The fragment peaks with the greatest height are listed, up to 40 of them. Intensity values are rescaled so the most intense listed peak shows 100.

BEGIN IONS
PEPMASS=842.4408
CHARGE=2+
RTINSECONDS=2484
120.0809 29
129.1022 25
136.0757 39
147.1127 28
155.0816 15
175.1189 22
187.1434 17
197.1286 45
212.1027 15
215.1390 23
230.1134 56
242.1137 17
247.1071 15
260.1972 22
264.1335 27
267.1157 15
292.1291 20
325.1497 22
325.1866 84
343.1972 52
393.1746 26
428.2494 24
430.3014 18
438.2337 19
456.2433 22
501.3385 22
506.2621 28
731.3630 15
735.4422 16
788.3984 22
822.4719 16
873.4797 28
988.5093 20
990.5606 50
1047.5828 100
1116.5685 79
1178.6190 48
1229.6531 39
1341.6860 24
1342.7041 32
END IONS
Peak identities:
* 147.1127 = y1 +K
* 260.1972 = y2 +L
* 430.3014 = y4 +AV
* 501.3385 = y5 +A
* 735.4422 = y7 +AY
* 822.4719 = y8 +S
* 990.5606 = y10 +PA
* 1047.5828 = y11 +G
* 1178.6190 = y12 +M
* 1341.6860 = y13 +Y
* 215.1390 = b2 +LT
* 343.1972 = b3 +Q
* 506.2621 = b4 +Y
* 129.1022 = y1-H2O
* 197.1286 = b2-H2O
* 325.1866 = b3-H2O
* 187.1434 = a2
* 155.0816 = internal GP
* 212.1027 = internal TQ-H2O
* 230.1134 = internal TQ
* 264.1335 = internal QY-CO
* 292.1291 = internal QY
* 393.1746 = internal TQY
* 136.0757 = immonium Y
Best candidate: LTQYMGPASAYAAVLK, 99%
PTMs: none
Formula: C77H122N18O22S
Calculated mass: 1682.8702 Da
Bond coverage: 11 of 15
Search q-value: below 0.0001
Protein: ParA family protein (A8D33_23720, A0A3V7DK01)
Protein positions: 242-257
Taxon: Salmonella enterica
Precursor neutral mass: 1682.867 Da

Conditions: The sample was taken from Salmonella enterica subsp. enterica serovar Cerro. Protein digestion was performed with trypsin. Run on Q Exactive.